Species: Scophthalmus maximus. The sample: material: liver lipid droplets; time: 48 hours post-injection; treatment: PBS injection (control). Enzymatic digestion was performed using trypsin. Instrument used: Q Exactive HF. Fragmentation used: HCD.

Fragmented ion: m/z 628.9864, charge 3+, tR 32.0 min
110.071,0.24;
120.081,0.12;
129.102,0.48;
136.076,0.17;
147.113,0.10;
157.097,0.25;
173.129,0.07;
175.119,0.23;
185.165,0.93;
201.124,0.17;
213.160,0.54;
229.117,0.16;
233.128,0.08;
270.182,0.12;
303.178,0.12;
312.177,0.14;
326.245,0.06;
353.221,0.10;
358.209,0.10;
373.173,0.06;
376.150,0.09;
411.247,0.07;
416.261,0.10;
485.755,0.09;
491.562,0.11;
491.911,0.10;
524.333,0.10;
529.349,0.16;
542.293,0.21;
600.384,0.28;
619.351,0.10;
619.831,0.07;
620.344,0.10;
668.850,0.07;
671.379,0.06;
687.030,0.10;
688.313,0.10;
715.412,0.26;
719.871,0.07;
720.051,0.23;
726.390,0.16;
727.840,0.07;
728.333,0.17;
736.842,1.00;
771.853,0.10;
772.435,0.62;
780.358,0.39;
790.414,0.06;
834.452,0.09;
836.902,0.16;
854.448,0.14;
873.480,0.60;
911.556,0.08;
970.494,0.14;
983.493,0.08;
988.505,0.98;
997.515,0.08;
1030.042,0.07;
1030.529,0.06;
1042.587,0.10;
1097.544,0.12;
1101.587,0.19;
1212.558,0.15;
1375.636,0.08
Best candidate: VILSPYDNEQSDLVHR
Assignment confidence: secure, 99%
Modifications: none; Molecular formula: C82H129N23O28; Calculated monoisotopic mass: 1883.9377 Da; Share of listed intensity explained: 46%; Protein match: 26S proteasome non-ATPase regulatory subunit 12 (PSMD12, A0A8D3CGD5); Observed mass: 1883.937 Da; Peptide ends: one end was not made by the enzyme; Order taken from the database: V1-I2, S11-D12
Peaks accounted for: immonium H = 110.07, immonium Y = 136.08, LS-CO internal = 173.13, y1 = 175.12, a2 = 185.17, LS internal = 201.12, b2 = 213.16, DL internal = 229.12, y2 = 312.18, b3 = 326.25, PYD internal = 376.15, y3 = 411.25, y4 = 524.33, y11++ = 688.31, y6 = 726.39, y12-H2O++ = 727.84, y12-NH3++ = 728.33, y12++ = 736.84, y13-NH3++ = 771.85, y13++ = 780.36, y14++ = 836.90, y7 = 854.45, y8 = 983.49, y9 = 1097.54, y10 = 1212.56, y11 = 1375.64